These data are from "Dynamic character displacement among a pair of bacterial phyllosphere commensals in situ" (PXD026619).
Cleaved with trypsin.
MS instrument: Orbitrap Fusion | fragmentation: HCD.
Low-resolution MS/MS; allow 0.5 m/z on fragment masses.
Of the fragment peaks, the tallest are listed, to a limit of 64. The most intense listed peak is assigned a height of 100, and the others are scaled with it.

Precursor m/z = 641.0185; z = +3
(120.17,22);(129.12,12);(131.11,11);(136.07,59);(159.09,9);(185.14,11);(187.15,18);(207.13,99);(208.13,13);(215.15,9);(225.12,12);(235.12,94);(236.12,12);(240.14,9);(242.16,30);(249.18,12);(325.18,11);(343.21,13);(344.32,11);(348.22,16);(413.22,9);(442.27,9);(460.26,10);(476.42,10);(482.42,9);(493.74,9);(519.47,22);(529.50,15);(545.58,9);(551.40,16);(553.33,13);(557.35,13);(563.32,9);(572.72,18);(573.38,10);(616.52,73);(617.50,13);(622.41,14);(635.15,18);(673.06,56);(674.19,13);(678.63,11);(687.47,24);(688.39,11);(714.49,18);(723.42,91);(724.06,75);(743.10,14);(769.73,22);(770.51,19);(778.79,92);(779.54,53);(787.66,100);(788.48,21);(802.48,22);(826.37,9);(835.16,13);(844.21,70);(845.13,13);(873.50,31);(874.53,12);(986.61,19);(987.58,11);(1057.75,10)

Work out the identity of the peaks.
y15^2 = 787.66 | a2 = 207.13 | b2 = 235.12 | y14^2 = 723.42 | y12^2 or y5 = 616.52 | y16^2 = 844.21 | Y immonium = 136.07 | y13^2 = 673.06 | y8 = 873.50 | y6 = 687.47 | y7 = 802.48 | y9 = 986.61 | precursor-18^3 = 635.15 | b3 = 348.22 | b11-18^2 = 551.40 | y10^2 = 529.50 | y8+i = 874.53 | y9+i = 987.58 | y6+i = 688.39 | y2-18 = 185.14 | y4 = 460.26 | y10 = 1057.75 | b4 = 476.42 | y9^2 = 493.74 | y4-18 = 442.27

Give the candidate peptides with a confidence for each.
AYIQTLSSALADARKELA, confident

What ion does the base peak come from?
What appears at m/z 787.66 is y15^2, namely the last 15 residues (QTLSSALADARKELA), charge 2+.